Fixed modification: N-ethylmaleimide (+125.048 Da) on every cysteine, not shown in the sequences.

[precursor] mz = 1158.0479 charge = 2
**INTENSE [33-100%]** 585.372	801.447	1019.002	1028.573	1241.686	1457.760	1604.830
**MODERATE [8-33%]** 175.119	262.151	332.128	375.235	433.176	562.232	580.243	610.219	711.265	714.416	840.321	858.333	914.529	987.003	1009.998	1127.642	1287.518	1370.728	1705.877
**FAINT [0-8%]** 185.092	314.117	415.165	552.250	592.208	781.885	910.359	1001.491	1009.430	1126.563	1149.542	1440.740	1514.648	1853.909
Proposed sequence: YDPSM(ox)TFSENVNLSEPILSR (almost certain)
Mods: oxidation on M5
Molecular formula: C100H155N25O36S
Mass error: +1.1 ppm
Bonds covered: 15 of 19
Neutral mass: 2314.081 Da
Peak annotations: y1 at 175.12; y2 at 262.15; y3 at 375.24; y5 at 585.37; y6 at 714.42; y7 at 801.45; y8 at 914.53; y9 at 1028.57; y10 at 1127.64; y11 at 1241.69; y12 at 1370.73; y13 at 1457.76; y14 at 1604.83; y15 at 1705.88; y18^2+ at 1019.00; b5 at 610.22; b6 at 711.27; b7 at 858.33; b11 at 1287.52; b13 at 1514.65; y13-17 at 1440.74; y18-64^2+ at 987.00; y18-18^2+ at 1010.00; b5-18 at 592.21; b7-18 at 840.32; precursor-17^2+ at 1149.54; int. PS at 185.09; int. PSM(ox)-18 at 314.12; int. PSM(ox) at 332.13; int. PSM(ox)T at 433.18; int. PSM(ox)TF at 580.24

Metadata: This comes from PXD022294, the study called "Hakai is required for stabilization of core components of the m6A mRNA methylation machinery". Origin (species): Drosophila melanogaster. Conditions of this sample: strain: S2R+; material: cells; genotype: control knockdown (lacZ dsRNA). Cleavage enzyme: trypsin. These are HCD spectra acquired on Q Exactive Plus.